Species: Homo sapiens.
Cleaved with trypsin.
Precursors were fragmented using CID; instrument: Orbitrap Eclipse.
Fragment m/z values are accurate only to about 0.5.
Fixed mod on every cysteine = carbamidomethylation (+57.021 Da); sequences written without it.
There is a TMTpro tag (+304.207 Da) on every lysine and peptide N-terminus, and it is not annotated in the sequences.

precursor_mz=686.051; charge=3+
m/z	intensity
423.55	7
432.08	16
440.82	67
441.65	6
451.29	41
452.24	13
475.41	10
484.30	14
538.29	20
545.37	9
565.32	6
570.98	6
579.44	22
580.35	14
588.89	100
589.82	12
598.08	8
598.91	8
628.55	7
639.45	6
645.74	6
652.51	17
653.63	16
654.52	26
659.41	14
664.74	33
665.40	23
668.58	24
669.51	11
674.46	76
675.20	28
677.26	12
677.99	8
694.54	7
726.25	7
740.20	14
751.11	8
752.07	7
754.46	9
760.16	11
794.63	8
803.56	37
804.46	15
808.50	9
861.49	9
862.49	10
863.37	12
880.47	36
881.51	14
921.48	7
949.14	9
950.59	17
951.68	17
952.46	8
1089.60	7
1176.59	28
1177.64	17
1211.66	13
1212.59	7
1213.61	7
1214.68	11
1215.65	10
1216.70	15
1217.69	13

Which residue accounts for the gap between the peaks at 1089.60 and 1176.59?
The match is serine (S): gap 86.99, residue mass 87.03.

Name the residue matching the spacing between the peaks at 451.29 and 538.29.
The interval measures 87.00 and matches serine (S), residue mass 87.03.

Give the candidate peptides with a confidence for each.
1) LLQTTNNSPMNSK, 0.99

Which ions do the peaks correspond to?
[(440.82, "y5++"), (451.29, "y1+"), (452.24, "y1+ isotope"), (475.41, "y6-H2O++"), (484.30, "y6++"), (538.29, "y2+"), (545.37, "b7++"), (588.89, "b8++"), (628.55, "b9-H2O++"), (652.51, "y3+"), (659.41, "b3+"), (754.46, "y11-H2O++"), (760.16, "b11++"), (803.56, "b12++"), (861.49, "b5+"), (862.49, "y5-H2O+"), (880.47, "y5+"), (881.51, "y5+ isotope"), (1089.60, "b7+"), (1176.59, "b8+"), (1177.64, "b8+ isotope")]

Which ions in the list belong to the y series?
y1, y2, y3, y5 and y6.

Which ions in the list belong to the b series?
b3, b5, b7, b8, b11 and b12.

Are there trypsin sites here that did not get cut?
Zero missed sites.

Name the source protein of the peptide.
GTP-binding protein 1 (GTPBP1, O00178), residues 573 to 585.